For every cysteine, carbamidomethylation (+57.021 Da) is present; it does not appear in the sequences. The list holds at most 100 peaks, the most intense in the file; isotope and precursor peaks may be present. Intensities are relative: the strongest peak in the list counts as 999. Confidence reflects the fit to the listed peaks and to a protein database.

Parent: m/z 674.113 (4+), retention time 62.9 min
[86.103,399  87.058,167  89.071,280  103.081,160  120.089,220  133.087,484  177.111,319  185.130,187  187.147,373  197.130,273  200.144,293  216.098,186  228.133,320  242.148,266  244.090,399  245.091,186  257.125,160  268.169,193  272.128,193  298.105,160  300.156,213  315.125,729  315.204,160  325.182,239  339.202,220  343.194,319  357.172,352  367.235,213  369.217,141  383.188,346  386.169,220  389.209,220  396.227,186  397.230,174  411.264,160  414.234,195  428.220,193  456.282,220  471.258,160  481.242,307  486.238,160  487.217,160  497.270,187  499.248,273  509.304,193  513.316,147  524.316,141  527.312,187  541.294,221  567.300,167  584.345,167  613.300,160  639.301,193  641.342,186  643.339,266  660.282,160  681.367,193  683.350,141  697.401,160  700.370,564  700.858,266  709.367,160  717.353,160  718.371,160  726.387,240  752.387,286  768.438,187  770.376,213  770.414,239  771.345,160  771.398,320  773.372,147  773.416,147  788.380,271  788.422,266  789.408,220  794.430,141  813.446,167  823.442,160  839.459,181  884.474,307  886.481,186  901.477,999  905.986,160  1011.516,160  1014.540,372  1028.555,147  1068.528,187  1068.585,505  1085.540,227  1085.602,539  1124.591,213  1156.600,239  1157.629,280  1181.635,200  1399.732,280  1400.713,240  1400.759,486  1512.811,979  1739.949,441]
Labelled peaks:
a2	187.147
b2-18	197.130
int AGL	242.148
int GAD	244.090
b3-18	268.169
int ADL	300.156
b4-18	325.182
b4	343.194
int INE	357.172
y3	389.209
b5	456.282
y4-17	487.217
b6-18	509.304
b6	527.312
b7	584.345
y12^2	643.339
y13^2	700.370
y6	717.353
b9-18	752.387
b9	770.414
y15^2	813.446
y8-17	884.474
y8	901.477
y17^2	905.986
y19-17^2	1011.516
b12	1068.585
y10	1085.602
b13	1181.635
y13	1399.732
y14	1512.811
y16	1739.949
Proposed sequence: LTAGLAGADLANIINEAALLAGRN(deam)NQK (80%) / LTAGLAGADLANIINEAALLAGRNNQ(deam)K (5%) / LTAGLAGADLANIINEAALLAGRNN(deam)QK (5%)
Species: Helicobacter pylori

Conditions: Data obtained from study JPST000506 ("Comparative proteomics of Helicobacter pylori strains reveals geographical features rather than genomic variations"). Recorded for this sample: organism: Helicobacter pylori. Protein cleavage by trypsin.